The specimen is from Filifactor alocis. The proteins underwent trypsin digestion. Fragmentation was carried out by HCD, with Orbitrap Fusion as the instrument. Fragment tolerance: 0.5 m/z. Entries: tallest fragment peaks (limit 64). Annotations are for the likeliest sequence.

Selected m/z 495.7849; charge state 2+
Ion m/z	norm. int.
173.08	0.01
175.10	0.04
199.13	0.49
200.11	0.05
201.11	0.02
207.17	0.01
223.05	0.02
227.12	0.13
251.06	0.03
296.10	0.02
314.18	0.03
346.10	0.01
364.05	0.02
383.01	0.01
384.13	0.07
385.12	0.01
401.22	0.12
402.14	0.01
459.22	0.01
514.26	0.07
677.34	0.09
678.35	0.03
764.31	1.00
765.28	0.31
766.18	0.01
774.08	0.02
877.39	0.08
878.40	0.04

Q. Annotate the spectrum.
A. y1 +R at 175.10, y3 +PE at 401.22, y4 +L at 514.26, y5 +Y at 677.34, y6 +S at 764.31, y7 +I at 877.39, b2 +II at 227.12, b3 +S at 314.18, y3-17 at 384.13, b4-18 at 459.22, a2 at 199.13, y3-17 iso1 at 385.12, y3 iso1 at 402.14, y5 iso1 at 678.35, y6 iso1 at 765.28, y7 iso1 at 878.40

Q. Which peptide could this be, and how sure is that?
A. {"IISYLPER": 0.99}

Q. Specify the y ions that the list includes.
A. y1, y3, y4, y5, y6 and y7.

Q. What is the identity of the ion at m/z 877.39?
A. The peak at m/z 877.39 is y7: the last 7 residues (ISYLPER), charge 1+.

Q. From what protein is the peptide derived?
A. ABC transporter, ATP-binding protein (HMPREF0389_01510, D6GTS1), residues 78 to 85.